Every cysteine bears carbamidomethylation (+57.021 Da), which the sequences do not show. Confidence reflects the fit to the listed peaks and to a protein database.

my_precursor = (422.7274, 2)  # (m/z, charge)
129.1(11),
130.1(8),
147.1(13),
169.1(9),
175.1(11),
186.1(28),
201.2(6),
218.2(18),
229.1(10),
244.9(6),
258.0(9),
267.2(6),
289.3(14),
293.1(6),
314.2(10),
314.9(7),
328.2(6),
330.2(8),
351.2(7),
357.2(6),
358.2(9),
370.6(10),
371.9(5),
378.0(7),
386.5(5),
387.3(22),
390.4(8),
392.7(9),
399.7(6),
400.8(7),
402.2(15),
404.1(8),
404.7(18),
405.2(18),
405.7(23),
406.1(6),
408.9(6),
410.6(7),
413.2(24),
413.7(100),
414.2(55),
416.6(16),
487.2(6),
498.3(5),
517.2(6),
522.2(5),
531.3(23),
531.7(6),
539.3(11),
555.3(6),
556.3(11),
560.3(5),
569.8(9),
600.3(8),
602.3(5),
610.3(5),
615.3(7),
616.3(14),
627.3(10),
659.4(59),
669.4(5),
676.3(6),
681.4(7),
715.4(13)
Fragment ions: 129.1 y1-H2O+, 147.1 y1+, 169.1 b2-NH3+, 186.1 b2+, 201.2 y2-NH3+, 218.2 y2+, 289.3 y3+, 314.2 b3+, 330.2 y6++, 387.3 y7++, 402.2 y4+, 413.7 precursor-H2O++, 531.3 y5+, 539.3 b5-NH3+, 556.3 b5+, 610.3 b6-NH3+, 627.3 b6+, 659.4 y6+, 681.4 b7-NH3+
Match: ANQELAAK [secure]
Mods: none
Elemental formula: C35H61N11O13
Share of listed intensity explained: 47%
Species: Prymnesium parvum
Neutral mass: 843.440 Da

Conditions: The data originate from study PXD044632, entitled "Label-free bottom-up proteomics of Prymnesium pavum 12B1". Species sampled: Prymnesium parvum. Protein digestion was performed with trypsin. Instrument: Orbitrap Fusion; fragmentation: CID. The fragment scans are low resolution (about ±0.5 m/z).